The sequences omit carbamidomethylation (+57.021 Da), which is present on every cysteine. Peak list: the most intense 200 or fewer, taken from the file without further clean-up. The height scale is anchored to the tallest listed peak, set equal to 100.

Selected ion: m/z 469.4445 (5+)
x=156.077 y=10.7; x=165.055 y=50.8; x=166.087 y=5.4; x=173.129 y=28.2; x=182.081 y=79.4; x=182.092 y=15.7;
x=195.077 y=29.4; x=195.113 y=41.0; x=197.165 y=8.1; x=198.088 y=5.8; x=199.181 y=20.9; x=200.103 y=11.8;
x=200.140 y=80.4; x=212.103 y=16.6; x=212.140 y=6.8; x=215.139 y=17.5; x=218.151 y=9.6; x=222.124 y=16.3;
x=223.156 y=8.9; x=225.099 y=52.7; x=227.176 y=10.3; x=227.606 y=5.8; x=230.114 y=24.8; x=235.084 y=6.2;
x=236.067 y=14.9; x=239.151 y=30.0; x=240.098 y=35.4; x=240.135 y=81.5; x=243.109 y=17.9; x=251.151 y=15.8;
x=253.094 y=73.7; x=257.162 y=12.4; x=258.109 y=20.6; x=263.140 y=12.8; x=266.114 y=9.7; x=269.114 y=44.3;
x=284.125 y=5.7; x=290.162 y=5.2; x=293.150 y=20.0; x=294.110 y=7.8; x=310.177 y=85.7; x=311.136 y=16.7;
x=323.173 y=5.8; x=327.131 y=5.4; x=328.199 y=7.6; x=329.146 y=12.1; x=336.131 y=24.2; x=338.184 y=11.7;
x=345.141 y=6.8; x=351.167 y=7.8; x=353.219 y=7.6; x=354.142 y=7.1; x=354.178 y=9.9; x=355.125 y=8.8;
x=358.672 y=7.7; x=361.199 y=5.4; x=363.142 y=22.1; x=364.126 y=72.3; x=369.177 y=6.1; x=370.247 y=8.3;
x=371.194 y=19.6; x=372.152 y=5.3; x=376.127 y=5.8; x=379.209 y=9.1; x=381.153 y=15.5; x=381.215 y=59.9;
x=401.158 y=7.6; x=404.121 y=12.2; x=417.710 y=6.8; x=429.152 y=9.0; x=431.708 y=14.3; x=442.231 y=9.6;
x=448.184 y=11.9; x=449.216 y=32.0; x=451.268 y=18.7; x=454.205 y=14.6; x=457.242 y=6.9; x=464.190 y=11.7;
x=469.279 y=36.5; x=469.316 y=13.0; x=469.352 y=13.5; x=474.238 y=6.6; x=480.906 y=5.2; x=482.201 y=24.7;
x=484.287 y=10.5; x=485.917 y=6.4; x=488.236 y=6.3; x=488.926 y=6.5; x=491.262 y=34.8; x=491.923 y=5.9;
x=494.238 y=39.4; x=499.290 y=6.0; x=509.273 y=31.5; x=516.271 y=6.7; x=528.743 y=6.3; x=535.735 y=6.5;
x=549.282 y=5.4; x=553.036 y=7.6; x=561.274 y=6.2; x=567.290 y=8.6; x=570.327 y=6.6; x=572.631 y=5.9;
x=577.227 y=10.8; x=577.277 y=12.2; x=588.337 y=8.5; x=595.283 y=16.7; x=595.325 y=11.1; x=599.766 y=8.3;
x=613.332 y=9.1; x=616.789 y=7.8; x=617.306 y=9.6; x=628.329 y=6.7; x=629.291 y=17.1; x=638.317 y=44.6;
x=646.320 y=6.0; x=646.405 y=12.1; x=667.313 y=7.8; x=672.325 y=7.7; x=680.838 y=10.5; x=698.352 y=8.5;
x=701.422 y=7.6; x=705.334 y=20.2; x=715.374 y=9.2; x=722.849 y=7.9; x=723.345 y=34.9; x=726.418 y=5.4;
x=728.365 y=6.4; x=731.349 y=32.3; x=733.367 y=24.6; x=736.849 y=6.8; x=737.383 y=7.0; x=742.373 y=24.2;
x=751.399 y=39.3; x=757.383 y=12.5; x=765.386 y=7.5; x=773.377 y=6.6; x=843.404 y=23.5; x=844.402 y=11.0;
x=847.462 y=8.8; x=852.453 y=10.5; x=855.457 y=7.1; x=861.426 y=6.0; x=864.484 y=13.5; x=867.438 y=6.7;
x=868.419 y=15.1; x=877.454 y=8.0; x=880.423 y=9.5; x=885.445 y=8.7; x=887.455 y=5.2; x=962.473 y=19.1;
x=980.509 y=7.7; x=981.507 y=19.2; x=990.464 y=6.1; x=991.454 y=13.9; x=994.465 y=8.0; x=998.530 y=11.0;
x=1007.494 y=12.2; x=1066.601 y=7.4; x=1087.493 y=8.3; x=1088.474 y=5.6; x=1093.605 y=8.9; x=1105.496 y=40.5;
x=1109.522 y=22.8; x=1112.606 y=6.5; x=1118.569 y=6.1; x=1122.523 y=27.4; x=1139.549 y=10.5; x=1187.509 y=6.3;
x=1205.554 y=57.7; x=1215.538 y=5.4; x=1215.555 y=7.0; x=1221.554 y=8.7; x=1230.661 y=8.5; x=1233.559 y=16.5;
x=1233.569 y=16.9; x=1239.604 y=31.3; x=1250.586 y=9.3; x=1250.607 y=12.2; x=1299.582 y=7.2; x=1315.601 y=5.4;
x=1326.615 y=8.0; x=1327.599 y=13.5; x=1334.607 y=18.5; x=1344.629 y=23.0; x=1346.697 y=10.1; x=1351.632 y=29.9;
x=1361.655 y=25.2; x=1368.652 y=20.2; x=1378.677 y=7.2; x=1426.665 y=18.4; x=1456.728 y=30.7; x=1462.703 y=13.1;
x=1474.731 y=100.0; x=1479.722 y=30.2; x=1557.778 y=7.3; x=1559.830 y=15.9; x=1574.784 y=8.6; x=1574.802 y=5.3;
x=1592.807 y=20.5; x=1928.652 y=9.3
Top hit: TQDHLQKEENQKIIEQAKY (prob. 99%)
Mods: none
Formula: C101H163N29O35
Error: -0.2 ppm
Bonds covered: 14 of 18
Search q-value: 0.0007
Protein: Adenosine kinase (adk-1, Q93934)
Position in protein: 144-162
Protein's organism: Caenorhabditis elegans
Residues whose order the peaks leave open: T1-Q2, K7-E9, N10-Q11
Labelled peaks: 182.081 is y1+, 212.103 is b2-H2O+, 230.114 is b2+, 293.150 is y2-NH3+, 310.177 is y2+, 311.136 is int. EQA-H2O, 327.131 is b3-H2O+, 328.199 is int. QAK, 329.146 is int. EQA, 345.141 is b3+, 354.142 is int. ENQ-H2O, 370.247 is int. LQK, 371.194 is int. IEQ, 372.152 is int. ENQ, 379.209 is int. HLQ, 381.153 is int. QDH, 381.215 is y3+, 417.710 is b7-NH3++, 442.231 is int. IEQA, 454.205 is a4+, 457.242 is int. EQAK, 464.190 is b4-H2O+, 482.201 is b4+, 484.287 is int. NQKI, 491.262 is y4-H2O+, 494.238 is int. QDHL, 499.290 is int. LQKE, 509.273 is y4+, 567.290 is a5+, 577.277 is b5-H2O+, 595.283 is b5+, 638.317 is y5+, 667.313 is b11-H2O++, 705.334 is b6-H2O+, 723.345 is b6+, 751.399 is y6+, 847.462 is y7-NH3+, 864.484 is y7+, 962.473 is b8-H2O+, 1109.522 is b9+, 1205.554 is b10-H2O+, 1334.607 is b11-NH3+, 1346.697 is y11-NH3+, 1351.632 is b11+, 1462.703 is b12-NH3+, 1479.722 is b12+, 1574.802 is b13-H2O+, 1592.807 is b13+

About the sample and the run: Source organism: Caenorhabditis elegans. Experimental condition: strain: syp-4::ha(ie29); gfp::cosa-1(meIs8); genotype: HA-tagged SYP-4, GFP-tagged COSA-1; material: meiotic nuclei from germline; time: young adult (48 hours after L1); medium: peptone-enriched nematode growth medium with E. coli OP50; treatment: bait: anti-HA antibody (SYP-4::HA); extract: anti-HA immunoprecipitation, in-gel digestion. Protease for the digest: chymotrypsin.